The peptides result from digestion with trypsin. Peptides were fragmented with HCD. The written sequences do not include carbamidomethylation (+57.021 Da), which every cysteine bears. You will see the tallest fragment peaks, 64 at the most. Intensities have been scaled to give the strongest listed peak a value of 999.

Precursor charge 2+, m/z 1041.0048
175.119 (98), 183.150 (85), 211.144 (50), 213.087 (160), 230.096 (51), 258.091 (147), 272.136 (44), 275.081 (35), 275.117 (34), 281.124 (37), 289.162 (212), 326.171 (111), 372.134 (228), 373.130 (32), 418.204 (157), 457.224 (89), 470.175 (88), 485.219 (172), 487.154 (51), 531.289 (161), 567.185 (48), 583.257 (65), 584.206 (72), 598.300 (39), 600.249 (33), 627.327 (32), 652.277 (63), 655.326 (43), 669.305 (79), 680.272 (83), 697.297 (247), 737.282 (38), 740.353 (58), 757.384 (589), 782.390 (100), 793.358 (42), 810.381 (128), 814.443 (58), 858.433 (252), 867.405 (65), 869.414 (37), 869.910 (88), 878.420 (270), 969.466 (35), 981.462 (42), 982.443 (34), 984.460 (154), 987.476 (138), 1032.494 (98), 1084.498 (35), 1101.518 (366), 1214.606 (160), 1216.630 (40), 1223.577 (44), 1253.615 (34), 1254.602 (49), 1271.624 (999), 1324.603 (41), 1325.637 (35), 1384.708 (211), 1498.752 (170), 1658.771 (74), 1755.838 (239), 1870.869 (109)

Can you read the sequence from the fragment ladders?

Precursor: m/z 1041.0048; charge: 2+; neutral mass: 2079.995 Da.

y series from the C-terminal end, starting value H2O + H+ (19.018):
y1 175.119: +156.101 = R
y2 289.162: +114.043 = N
y3 418.204: +129.042 = E
y4 531.289: +113.085 = L/I
y6 757.384: +226.095 = tentatively E + P, order unknown
y7 858.433: +101.049 = T
y8 987.476: +129.043 = E
y9 1101.518: +114.042 = N
y10 1214.606: +113.088 = L/I
y11 1271.624: +57.018 = G
y12 1384.708: +113.084 = L/I
y13 1498.752: +114.044 = N
y14 1658.771: +160.019 = C(+57.02)
y15 1755.838: +97.067 = P
y16 1870.869: +115.031 = D
From the last y ion to the whole peptide (MH+): 210.13 = tentatively L/I + P, order unknown

b series | from N-terminus | start H+ (1.007):
b2 211.144: +210.137 = tentatively L/I + P, order unknown
b3 326.171: +115.027 = D
b5 583.257: +257.086 = tentatively C(+57.02) + P, or E + Q, order unknown
b6 697.297: +114.040 = N
b7 810.381: +113.084 = L/I
b8 867.405: +57.024 = G
b ion 1223.577: +356.172 = a gap (residues unknown)

So far the sequence reads <210.137>DPCNLGLNET<226.095>LENR, with masses in place of the unread parts. I and L are not distinguished.

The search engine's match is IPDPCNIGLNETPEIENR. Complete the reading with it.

The gap of 210.137 is IP, calculated 210.137.
The gap of 226.095 is PE, calculated 226.095.
The whole peptide comes to 2079.990 Da, against 2079.995 measured.

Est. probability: 0.99
Assigned peaks:
m/z 175.119: y1
m/z 289.162: y2
m/z 418.204: y3
m/z 531.289: y4
m/z 757.384: y6
m/z 858.433: y7
m/z 987.476: y8
m/z 1101.518: y9
m/z 1214.606: y10
m/z 1271.624: y11
m/z 1384.708: y12
m/z 1498.752: y13
m/z 1658.771: y14
m/z 1755.838: y15
m/z 878.420: y15^2+
m/z 1870.869: y16
m/z 984.460: y17^2+
m/z 211.144: b2
m/z 326.171: b3
m/z 583.257: b5
m/z 697.297: b6
m/z 810.381: b7
m/z 867.405: b8
m/z 1223.577: b11
m/z 272.136: y2-NH3
m/z 740.353: y6-NH3
m/z 969.466: y8-H2O
m/z 1084.498: y9-NH3
m/z 1253.615: y11-H2O
m/z 1254.602: y11-NH3
m/z 869.414: y15-H2O^2+
m/z 869.910: y15-NH3^2+
m/z 680.272: b6-NH3
m/z 793.358: b7-NH3
m/z 183.150: a2
m/z 669.305: a6
m/z 782.390: a7
m/z 1032.494: parent-NH3^2+
m/z 213.087: internal-PD
m/z 230.096: internal-PC-CO
m/z 258.091: internal-PC
m/z 275.081: internal-CN
m/z 372.134: internal-PCN
m/z 485.219: internal-PCNI
m/z 655.326: internal-PCNIGL